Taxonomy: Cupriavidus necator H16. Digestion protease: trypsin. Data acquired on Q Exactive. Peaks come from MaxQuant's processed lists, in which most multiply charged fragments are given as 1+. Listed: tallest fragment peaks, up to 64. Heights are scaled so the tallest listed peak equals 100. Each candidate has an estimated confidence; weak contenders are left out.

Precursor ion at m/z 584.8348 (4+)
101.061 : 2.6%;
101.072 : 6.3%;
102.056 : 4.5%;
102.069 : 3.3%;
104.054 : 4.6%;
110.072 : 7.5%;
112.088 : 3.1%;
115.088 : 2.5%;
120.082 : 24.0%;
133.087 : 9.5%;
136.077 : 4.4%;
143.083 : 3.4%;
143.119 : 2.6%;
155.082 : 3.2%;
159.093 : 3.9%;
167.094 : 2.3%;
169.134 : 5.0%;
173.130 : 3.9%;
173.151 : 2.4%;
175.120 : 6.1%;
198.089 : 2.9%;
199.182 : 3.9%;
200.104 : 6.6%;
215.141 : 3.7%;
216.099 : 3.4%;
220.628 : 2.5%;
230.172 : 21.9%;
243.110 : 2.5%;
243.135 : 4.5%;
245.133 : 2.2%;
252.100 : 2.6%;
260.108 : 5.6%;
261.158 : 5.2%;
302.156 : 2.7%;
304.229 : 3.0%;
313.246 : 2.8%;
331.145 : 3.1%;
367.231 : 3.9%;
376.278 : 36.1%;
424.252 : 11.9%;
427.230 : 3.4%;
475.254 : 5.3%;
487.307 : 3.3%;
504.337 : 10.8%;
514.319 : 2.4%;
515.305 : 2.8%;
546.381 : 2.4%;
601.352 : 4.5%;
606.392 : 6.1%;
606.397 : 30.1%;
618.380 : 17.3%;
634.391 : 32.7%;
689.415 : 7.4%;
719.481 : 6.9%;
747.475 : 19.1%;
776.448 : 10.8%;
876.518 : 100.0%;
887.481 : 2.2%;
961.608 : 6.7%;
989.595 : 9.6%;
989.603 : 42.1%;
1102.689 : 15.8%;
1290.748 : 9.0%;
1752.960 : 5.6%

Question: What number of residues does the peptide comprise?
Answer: 18 residues in total.

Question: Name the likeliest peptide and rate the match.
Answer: [+229.1629]-HGPILEIIMGAAQSANQK[+229.1629], firm

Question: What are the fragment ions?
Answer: b6 (876.518), y1 (376.278), b4 (634.391), a4 (606.397), intact tag (230.172), b5 (747.475), y3 (618.380), b8 (1102.689), b2 (424.252), y5 (776.448), y2 (504.337), b7 (989.595), b10 (1290.748), immonium H (110.072), y4 (689.415), a5 (719.481), a7 (961.608), int AQ (200.104), immonium Q (101.072), int MGA (260.108), b3 2+ (261.158), immonium M (104.054), y3-NH3 (601.352), immonium E (102.056), int LE (243.135), b1 (367.231), int LE-CO (215.141), int QS (216.099), int AA (143.083), y2-NH3 (487.307), int GP (155.082), int MGAA (331.145), int QS-H2O (198.089), int IMG (302.156), int AA-CO (115.088), int NQ (243.110), y6-NH3 (887.481), int IM (245.133)